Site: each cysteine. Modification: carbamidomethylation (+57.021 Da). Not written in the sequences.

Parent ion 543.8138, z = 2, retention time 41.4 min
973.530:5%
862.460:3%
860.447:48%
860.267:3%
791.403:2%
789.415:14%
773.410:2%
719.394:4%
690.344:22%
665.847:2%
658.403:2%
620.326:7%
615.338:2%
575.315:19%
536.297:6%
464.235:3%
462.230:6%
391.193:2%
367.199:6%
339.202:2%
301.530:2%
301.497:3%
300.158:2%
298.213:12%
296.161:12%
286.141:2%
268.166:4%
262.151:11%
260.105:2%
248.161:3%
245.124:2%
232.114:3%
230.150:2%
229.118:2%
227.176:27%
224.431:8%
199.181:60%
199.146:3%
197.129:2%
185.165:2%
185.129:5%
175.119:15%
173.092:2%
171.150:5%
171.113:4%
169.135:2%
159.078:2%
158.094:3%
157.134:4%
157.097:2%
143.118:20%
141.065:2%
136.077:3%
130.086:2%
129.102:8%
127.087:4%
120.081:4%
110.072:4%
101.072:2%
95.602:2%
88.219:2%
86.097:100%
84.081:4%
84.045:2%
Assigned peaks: 175.119 -> y1, 262.151 -> y2, 391.193 -> y3, 462.230 -> y4, 575.315 -> y5, 690.344 -> y6, 789.415 -> y7, 860.447 -> y8, 973.530 -> y9, 227.176 -> b2, 298.213 -> b3, 158.094 -> y1-NH3, 245.124 -> y2-NH3, 199.181 -> a2, 143.118 -> AV-CO internal, 157.134 -> IA-CO internal, 171.113 -> AV internal, 185.129 -> IA internal, 229.118 -> DL internal, 286.141 -> AVD internal, 300.158 -> DLA internal, 84.045 -> imm. E-H2O, 86.097 -> imm. L/I
Match: IIAVDLAESR
Estimated probability: 99%
Mods: none
Calculated monoisotopic mass: 1085.6081 Da
Precursor error: +4.6 ppm
Backbone bonds with an ion: 9 of 9
Precursor neutral mass: 1085.613 Da
Residues whose order the peaks leave open: none

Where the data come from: Derived from Streptomyces peucetius subsp. caesius. Digest: trypsin. Instrument = Q Exactive HF; fragmentation = HCD.